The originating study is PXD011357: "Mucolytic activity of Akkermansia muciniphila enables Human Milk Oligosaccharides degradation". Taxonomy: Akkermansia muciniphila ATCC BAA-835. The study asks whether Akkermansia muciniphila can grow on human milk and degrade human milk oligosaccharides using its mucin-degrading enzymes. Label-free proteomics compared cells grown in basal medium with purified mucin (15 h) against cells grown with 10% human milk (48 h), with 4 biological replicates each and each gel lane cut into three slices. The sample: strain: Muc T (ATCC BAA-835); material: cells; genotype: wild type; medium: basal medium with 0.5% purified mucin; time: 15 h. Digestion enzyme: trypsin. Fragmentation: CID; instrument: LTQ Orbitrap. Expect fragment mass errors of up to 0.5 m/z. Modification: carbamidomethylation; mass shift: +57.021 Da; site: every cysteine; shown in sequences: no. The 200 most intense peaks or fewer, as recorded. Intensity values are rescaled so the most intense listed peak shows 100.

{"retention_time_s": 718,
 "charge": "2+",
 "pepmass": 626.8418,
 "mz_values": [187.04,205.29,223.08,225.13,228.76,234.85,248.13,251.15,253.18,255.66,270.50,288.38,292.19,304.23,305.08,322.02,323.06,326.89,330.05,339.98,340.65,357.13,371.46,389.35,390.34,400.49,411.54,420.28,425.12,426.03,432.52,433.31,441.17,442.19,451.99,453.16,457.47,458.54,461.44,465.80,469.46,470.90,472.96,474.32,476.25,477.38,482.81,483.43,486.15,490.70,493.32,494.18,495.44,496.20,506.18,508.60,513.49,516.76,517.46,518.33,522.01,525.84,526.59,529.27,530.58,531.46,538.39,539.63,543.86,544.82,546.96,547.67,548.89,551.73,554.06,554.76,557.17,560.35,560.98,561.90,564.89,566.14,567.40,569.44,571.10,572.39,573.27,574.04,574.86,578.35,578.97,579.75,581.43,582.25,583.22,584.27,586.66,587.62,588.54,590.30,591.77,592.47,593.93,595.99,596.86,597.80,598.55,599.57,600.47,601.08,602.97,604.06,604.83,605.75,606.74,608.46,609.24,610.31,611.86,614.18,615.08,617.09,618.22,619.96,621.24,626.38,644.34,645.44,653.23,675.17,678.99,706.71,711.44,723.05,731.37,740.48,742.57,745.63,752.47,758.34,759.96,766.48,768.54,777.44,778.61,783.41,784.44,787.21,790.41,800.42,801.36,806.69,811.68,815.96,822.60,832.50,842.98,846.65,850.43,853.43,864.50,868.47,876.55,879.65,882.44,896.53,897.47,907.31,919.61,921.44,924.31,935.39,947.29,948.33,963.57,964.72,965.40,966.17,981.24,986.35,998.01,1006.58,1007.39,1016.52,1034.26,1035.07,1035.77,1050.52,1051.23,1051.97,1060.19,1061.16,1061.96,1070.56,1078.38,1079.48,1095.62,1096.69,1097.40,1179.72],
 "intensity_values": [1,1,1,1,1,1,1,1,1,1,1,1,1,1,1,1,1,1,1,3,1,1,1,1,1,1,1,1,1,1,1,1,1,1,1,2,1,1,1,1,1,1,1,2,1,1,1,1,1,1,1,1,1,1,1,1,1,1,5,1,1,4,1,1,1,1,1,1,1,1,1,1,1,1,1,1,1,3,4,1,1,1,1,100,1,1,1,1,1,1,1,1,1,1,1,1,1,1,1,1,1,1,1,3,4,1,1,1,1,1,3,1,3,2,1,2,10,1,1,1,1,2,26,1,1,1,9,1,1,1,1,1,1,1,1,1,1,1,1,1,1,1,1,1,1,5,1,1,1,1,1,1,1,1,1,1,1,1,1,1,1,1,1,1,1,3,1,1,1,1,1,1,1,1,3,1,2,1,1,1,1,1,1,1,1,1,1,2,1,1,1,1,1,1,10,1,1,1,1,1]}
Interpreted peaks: [(644.34, "y6+"), (525.84, "y9++"), (569.44, "y10++"), (339.98, "b3+"), (609.24, "b5+"), (1078.38, "b10+"), (783.41, "y7-NH3+"), (896.53, "y8-NH3+"), (560.35, "y10-H2O++"), (610.31, "b5+ isotope"), (645.44, "y6+ isotope"), (784.44, "y7-NH3+ isotope"), (897.47, "y8-NH3+ isotope"), (1079.48, "b10+ isotope")]
Candidates: {"DSHIRPASTLR": "99%"}
Modifications: none
Intensity explained: 51%
Backbone bonds with an ion: 5 of 10
Protein match: Proline--tRNA ligase (proS, B2UL92)
Protein positions: 426-436
Observed mass: 1251.669 Da
Residues the ladder does not order: I4-R5, P6-L10